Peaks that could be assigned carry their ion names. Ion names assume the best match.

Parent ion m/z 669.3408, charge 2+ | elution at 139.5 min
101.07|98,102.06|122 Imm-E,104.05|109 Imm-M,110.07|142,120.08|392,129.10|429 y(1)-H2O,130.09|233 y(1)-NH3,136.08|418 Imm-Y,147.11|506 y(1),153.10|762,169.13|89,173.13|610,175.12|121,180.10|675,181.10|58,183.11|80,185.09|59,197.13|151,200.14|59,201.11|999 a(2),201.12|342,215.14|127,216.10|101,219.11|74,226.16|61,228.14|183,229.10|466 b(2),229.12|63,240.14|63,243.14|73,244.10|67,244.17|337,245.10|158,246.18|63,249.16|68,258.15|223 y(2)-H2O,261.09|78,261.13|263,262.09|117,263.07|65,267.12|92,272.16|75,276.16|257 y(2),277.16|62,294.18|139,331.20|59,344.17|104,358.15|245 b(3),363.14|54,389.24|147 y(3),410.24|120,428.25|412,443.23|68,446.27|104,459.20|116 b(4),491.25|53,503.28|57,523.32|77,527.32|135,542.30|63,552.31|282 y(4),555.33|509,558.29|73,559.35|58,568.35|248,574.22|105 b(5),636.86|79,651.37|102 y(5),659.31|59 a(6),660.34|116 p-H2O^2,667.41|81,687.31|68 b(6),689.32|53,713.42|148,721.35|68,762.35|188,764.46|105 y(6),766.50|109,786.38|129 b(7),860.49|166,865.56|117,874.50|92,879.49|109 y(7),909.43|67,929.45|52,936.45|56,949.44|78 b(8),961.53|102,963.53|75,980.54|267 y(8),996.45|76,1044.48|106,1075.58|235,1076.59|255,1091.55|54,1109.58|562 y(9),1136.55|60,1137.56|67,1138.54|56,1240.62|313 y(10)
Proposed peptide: PMETDLVYIEK (confidence 99%)
Formula: C60H96N12O20S
Calculated mass: 1336.6585 Da
Share of listed intensity explained: 38%
Species: Homo sapiens
Observed mass: 1336.667 Da
Order taken from the database: none

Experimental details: Material from Homo sapiens was analysed. Sample details: material: cell line; clinical group: cervical cancer; strain: ME180. The enzyme used for digestion was trypsin. How were the ions fragmented? By HCD.